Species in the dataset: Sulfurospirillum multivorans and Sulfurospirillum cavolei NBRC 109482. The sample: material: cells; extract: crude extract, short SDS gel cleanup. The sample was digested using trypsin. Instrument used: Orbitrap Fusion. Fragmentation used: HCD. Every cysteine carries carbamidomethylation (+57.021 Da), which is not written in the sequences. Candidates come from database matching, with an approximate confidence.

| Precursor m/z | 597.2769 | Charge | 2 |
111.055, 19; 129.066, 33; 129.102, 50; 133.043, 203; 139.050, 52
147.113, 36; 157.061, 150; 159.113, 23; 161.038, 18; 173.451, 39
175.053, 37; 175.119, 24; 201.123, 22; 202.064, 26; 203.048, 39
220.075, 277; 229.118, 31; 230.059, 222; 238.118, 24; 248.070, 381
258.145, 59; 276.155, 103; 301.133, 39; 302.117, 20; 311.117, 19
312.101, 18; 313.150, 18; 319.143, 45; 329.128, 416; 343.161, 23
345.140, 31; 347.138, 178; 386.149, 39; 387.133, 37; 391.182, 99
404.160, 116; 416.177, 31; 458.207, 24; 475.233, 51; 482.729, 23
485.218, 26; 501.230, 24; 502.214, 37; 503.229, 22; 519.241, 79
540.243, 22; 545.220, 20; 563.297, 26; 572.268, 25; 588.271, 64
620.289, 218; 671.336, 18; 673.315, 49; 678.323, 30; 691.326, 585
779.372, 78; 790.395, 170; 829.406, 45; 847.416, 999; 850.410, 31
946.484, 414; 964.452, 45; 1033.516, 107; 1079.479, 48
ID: CSVGVATQDEK (confident)
Mods: only the fixed ones | Elemental formula: C47H80N14O20S | Matched intensity: 82% | Bond coverage: 10 of 10 | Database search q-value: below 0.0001 | Measured neutral mass: 1192.539 Da | Order not fixed by the main ion series: none
Interpreted peaks: 147.113: y1, 276.155: y2, 391.182: y3, 519.241: y4, 620.289: y5, 691.326: y6, 790.395: y7, 847.416: y8, 946.484: y9, 1033.516: y10, 248.070: b2, 347.138: b3, 404.160: b4, 503.229: b5, 129.102: y1-H2O, 258.145: y2-H2O, 501.230: y4-H2O, 502.214: y4-NH3, 673.315: y6-H2O, 829.406: y8-H2O, 230.059: b2-H2O, 329.128: b3-H2O, 386.149: b4-H2O, 485.218: b5-H2O, 133.043: a1, 220.075: a2, 319.143: a3, 475.233: a5, 588.271: precursor-H2O++, 345.140: internal-TQD, 416.177: internal-ATQD